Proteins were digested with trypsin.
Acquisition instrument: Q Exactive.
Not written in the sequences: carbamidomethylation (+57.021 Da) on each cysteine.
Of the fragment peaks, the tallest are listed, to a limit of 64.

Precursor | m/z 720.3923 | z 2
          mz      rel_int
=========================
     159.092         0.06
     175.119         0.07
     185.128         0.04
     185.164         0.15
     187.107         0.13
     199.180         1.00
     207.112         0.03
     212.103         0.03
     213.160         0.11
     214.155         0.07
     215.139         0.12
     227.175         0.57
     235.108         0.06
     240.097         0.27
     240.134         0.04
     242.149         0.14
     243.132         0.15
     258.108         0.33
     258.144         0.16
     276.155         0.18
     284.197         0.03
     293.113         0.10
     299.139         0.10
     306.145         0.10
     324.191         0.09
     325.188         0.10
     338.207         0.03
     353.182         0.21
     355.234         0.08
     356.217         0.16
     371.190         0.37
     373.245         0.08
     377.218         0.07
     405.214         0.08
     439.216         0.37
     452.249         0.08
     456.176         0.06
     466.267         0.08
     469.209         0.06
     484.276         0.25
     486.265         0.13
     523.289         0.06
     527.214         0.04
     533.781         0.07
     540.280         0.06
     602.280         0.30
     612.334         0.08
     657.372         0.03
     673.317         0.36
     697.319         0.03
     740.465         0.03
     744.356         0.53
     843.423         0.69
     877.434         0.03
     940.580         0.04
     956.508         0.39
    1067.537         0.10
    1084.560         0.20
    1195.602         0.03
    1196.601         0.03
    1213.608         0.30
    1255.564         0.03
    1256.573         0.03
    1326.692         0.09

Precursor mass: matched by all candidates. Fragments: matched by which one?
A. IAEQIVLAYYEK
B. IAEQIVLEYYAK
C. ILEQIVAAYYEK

Answer: C (ILEQIVAAYYEK). Match counts for b and y ions: 6 for A, 3 for B and 13 for C.

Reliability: confident
What each peak is:
185.164 IV-28 internal
199.180 a2
207.112 AY-28 internal
213.160 IV internal
214.155 QI-28 internal
215.139 LE-28 internal
227.175 b2
235.108 AY internal
240.097 EQ-18 internal
242.149 QI internal
243.132 LE internal
258.108 EQ internal
258.144 y2-18
276.155 y2
284.197 IVA internal
293.113 YE internal
306.145 AAY internal
338.207 b3-18
353.182 LEQ-18 internal
355.234 IVAA internal
356.217 b3
371.190 LEQ internal
405.214 VAAY internal
439.216 y3
456.176 YYE internal
466.267 b4-18
469.209 AAYY internal
484.276 b4
527.214 AYYE internal
533.781 y9-18^2
602.280 y4
673.317 y5
744.356 y6
843.423 y7
956.508 y8
1067.537 y9-17
1084.560 y9
1195.602 y10-18
1196.601 y10-18+i
1213.608 y10
1326.692 y11